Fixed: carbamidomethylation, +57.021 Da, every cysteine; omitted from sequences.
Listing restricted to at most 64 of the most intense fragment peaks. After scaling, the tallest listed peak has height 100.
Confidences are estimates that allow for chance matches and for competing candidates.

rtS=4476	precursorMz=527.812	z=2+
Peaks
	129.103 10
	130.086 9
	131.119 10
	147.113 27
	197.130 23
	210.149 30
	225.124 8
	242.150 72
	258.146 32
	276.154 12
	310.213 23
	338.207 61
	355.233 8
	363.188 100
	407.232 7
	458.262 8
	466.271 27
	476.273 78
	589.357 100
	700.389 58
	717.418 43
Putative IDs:
1. (pyro)-QLLQILSEK, 0.99
Formula: C48H83N11O15; Monoisotopic mass: 1053.6070 Da; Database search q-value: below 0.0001; Organism: Brucella abortus; Observed mass: 1053.609 Da; Order not fixed by the main ion series: Q1-L2
Peak assignments: 129.10 (y1-H2O) | 130.09 (y1-NH3) | 147.11 (y1) | 197.13 (a2) | 225.12 (b2) | 242.15 (internal LQ) | 258.15 (y2-H2O) | 276.15 (y2) | 310.21 (a3) | 338.21 (b3) | 355.23 (internal LLQ) | 363.19 (y3) | 458.26 (y4-H2O) | 466.27 (b4) | 476.27 (y4) | 589.36 (y5) | 700.39 (y6-NH3) | 717.42 (y6)

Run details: The sample derives from Brucella abortus. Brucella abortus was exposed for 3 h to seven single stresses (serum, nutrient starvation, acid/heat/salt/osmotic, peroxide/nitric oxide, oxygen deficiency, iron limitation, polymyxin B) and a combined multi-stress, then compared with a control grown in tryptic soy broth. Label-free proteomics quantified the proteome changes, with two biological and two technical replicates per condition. Recorded for this sample: strain: 104-M; material: cells. The protein sample was treated with trypsin for digestion. Spectrometer: Q Exactive.